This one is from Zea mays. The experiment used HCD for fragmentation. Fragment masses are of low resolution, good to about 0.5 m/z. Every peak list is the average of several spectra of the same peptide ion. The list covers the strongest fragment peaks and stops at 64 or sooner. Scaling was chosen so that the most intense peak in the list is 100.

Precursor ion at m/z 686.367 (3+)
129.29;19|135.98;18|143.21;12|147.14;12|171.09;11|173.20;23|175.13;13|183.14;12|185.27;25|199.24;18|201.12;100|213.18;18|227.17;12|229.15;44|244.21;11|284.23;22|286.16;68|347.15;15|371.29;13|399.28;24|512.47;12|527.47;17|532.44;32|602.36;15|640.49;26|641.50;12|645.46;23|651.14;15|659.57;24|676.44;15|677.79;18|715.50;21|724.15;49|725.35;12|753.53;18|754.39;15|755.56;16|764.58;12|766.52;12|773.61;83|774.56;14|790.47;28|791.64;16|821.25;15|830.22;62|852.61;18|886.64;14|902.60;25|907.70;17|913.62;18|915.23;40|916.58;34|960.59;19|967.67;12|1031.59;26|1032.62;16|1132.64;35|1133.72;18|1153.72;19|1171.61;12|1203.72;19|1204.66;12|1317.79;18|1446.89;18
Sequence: DLGLLVENATEEQLGTARK (prob. 0.99)
Modifications: none; Monoisotopic mass: 2056.0800 Da; Share of listed intensity explained: 55%; Bonds covered: 13 of 18; Stretches of unproven order: D1-L2, E12-Q13, G15-R18
Explained peaks: y1 at 147.14, a2 at 201.12, b2 at 229.15, b3 at 286.16, b4 at 399.28, b5 at 512.47, y5 at 532.44, y11²⁺ at 602.36, y6 at 645.46, y12²⁺ at 659.57, y13²⁺ at 724.15, y14-H2O²⁺ at 764.58, y14²⁺ or y7 at 773.61, y15²⁺ at 830.22, y16²⁺ at 886.64, y8 at 902.60, y17²⁺ at 915.23, y9 at 1031.59, y9 13C at 1032.62, y10 at 1132.64, y10 13C at 1133.72, y11 at 1203.72, y11 13C at 1204.66, y12 at 1317.79, y13 at 1446.89